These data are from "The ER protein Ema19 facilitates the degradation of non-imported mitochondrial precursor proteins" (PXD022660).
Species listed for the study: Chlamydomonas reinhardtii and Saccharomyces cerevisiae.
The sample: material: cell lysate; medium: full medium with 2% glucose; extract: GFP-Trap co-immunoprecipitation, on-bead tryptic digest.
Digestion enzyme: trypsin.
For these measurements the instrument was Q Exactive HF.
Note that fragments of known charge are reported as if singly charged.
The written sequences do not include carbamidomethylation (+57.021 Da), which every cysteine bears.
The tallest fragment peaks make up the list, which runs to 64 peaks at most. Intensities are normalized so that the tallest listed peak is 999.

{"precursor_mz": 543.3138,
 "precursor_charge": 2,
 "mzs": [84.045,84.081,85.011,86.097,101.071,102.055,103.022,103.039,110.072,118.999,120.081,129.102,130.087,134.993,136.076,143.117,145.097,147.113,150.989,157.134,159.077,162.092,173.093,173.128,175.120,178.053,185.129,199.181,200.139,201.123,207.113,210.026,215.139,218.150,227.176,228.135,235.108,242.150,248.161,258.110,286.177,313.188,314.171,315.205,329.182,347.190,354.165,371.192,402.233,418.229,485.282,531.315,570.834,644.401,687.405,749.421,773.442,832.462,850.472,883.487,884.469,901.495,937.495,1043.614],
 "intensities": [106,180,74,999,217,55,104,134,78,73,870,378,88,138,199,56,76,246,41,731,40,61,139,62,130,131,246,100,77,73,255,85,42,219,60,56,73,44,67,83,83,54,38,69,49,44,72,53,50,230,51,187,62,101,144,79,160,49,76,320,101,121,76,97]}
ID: AIQEILAEAK [almost certain, 99%]
Formula: C48H84N12O16
Monoisotopic mass: 1084.6128 Da
Intensity explained: 59%
What each peak is:
imm. E-H2O: 84.05
imm. K-NH3: 84.08
imm. L/I: 86.10
imm. Q: 101.07
imm. E: 102.06
y1-H2O: 129.10
y1-NH3: 130.09
y1: 147.11
a2: 157.13
b2: 185.13
int IL-CO: 199.18
y2-H2O: 200.14
y2-NH3: 201.12
y2: 218.15
int IL: 227.18
int IQ: 242.15
int QE: 258.11
b3: 313.19
int LAE: 314.17
y3-H2O: 329.18
y3: 347.19
int IQE: 371.19
y4: 418.23
y5: 531.32
y6: 644.40
y7: 773.44
b8-H2O: 850.47
y8-H2O: 883.49
y8-NH3: 884.47
y8: 901.50